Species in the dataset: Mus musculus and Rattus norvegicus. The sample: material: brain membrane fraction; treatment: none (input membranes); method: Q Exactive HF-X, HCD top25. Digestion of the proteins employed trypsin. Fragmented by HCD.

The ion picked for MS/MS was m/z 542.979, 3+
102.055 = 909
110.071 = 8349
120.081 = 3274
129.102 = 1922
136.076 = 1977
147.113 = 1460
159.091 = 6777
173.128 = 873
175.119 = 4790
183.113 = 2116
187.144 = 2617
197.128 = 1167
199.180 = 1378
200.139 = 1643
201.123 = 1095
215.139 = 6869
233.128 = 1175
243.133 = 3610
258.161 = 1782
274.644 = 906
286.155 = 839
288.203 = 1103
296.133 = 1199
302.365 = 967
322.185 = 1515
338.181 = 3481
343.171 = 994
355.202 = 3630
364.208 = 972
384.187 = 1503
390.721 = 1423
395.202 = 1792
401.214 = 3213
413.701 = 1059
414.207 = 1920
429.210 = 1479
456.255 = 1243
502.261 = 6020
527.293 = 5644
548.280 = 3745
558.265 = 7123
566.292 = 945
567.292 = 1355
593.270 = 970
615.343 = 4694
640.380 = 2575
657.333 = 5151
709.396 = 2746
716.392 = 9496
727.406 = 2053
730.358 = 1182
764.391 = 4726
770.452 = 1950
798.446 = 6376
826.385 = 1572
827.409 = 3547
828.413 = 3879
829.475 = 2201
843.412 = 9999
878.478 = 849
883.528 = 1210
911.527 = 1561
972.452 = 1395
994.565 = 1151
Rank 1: RADLAISAITITPER [0.99]
Monoisotopic mass: 1625.9101 Da
Share of listed intensity explained: 38%
Backbone bonds with an ion: 11 of 14
Residues whose order the peaks leave open: R1-D3, P13-E14
Interpreted peaks: imm. E = 102.055 | y1 = 175.119 | y2-H2O = 286.155 | b3 = 343.171 | b7-H2O^2 = 355.202 | b7^2 = 364.208 | y3-NH3 = 384.187 | b8-H2O^2 = 390.721 | y3 = 401.214 | b4 = 456.255 | y4 = 502.261 | b5 = 527.293 | y5 = 615.343 | b6 = 640.380 | b7-H2O = 709.396 | y6 = 716.392 | b7 = 727.406 | a8 = 770.452 | b8 = 798.446 | y7 = 829.475 | a9 = 883.528 | b9 = 911.527 | b10-H2O = 994.565